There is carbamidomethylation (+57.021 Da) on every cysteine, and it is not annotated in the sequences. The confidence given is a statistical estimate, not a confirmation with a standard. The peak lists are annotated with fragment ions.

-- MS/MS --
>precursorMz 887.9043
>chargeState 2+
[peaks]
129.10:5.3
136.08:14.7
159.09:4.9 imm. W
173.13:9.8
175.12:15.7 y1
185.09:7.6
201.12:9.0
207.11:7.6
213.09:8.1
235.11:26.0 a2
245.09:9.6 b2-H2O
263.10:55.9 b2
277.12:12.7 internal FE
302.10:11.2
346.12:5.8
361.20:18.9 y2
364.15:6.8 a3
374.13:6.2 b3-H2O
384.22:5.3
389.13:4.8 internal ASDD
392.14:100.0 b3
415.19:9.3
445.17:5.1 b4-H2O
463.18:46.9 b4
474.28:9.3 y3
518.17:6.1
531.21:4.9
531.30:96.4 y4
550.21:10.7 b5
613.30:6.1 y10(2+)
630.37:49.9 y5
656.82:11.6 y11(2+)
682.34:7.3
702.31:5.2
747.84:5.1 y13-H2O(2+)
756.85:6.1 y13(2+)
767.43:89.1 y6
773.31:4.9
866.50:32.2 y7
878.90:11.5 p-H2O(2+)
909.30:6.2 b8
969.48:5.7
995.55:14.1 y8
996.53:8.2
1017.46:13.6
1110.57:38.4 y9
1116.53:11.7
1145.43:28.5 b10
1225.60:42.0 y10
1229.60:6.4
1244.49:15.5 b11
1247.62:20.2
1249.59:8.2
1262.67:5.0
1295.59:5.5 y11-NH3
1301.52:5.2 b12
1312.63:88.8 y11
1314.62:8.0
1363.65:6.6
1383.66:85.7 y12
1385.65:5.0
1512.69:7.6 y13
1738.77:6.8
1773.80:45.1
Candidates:
  (+27.99)-SFEASDDEVHVGLWR - medium
  S(+27.99)FEASDDEVHVGLWR - very low
Too few site-determining ions to place the modification firmly.
Measured neutral mass: 1773.794 Da

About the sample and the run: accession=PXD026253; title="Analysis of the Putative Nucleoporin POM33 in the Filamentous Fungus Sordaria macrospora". The sample under study is from Sordaria macrospora. Experimental condition: material: mycelium; medium: biomalt maize medium (BMM), liquid; time: 3 days growth; extract: anti-TagRFP-T pulldown, in-gel tryptic digest. Proteolysis was carried out with trypsin. Instrument = Q Exactive HF. The software merged each recognised isotope cluster into one peak at charge 1.